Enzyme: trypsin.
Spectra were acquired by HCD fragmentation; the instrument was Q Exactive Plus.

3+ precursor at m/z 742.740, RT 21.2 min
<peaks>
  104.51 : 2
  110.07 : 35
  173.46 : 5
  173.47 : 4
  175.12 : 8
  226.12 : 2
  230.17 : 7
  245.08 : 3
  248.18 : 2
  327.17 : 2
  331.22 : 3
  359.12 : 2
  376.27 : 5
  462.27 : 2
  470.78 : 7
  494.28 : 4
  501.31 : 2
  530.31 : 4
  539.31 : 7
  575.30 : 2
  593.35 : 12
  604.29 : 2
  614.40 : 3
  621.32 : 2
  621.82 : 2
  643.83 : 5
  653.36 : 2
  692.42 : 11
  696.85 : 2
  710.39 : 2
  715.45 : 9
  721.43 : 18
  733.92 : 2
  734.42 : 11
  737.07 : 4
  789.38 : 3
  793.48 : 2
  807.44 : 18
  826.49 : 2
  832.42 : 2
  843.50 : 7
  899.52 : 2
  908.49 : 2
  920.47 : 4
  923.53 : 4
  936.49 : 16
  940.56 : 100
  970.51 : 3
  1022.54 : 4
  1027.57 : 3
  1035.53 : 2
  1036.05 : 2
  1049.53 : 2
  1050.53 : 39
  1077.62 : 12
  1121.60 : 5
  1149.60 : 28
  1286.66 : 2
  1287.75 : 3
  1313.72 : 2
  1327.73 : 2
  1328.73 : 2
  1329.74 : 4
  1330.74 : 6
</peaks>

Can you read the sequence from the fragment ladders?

The precursor is at m/z 742.740, its charge is 3+, and its neutral mass is 2225.198 Da.

y ladder, starting at 19.018 for water plus a proton, read from the C-terminus:
y1 175.12: +156.10 = R
y? 501.31: +326.19 = an unresolved gap
y? 614.40: +113.09 = L/I
y? 715.45: +101.05 = T
y? 843.50: +128.05 = Q
y? 940.56: +97.06 = P
y? 1077.62: +137.06 = H
Gap from the last y ion to MH+: 1148.59 = an unresolved gap

b ions read from the N-terminal end; the starting point is a proton (1.007):
b1 331.22: +330.21 = T with the terminal +229.16
b2 494.28: +163.06 = Y
b3 593.35: +99.07 = V
b4 692.42: +99.07 = V
b5 807.44: +115.02 = D
b6 936.49: +129.05 = E
b7 1050.53: +114.04 = N
b8 1149.60: +99.07 = V
b9 1286.66: +137.06 = H

These steps get as far as [+229.1629]-TYVVDENVHPQTL{326.19}R, leaving the gaps open. Read L as L or I.

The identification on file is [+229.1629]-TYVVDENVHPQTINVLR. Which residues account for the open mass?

Gap 326.19 -> NVL (326.195)
Calculated mass 2225.201 Da; observed 2225.198 Da.

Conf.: 99%
Peak assignments: {"940.56": "y8", "1050.53": "b7", "110.07": "imm H", "1149.60": "b8", "807.44": "b5", "936.49": "b6", "593.35": "b3", "1077.62": "y9", "692.42": "b4", "715.45": "y6", "175.12": "y1", "230.17": "intact tag", "843.50": "y7", "539.31": "y9²⁺", "470.78": "y8²⁺", "1121.60": "a8", "643.83": "b9²⁺", "494.28": "b2", "530.31": "y9-H2O²⁺", "1022.54": "a7", "920.47": "b14²⁺", "923.53": "y8-NH3", "737.07": "precursor-NH3³⁺", "331.22": "b1", "614.40": "y5", "245.08": "int DE", "501.31": "y4", "226.12": "int PQ", "710.39": "y12²⁺", "1286.66": "b9", "359.12": "int DEN", "462.27": "y8-NH3²⁺", "653.36": "int PQTINV", "908.49": "a6", "327.17": "int PQT"}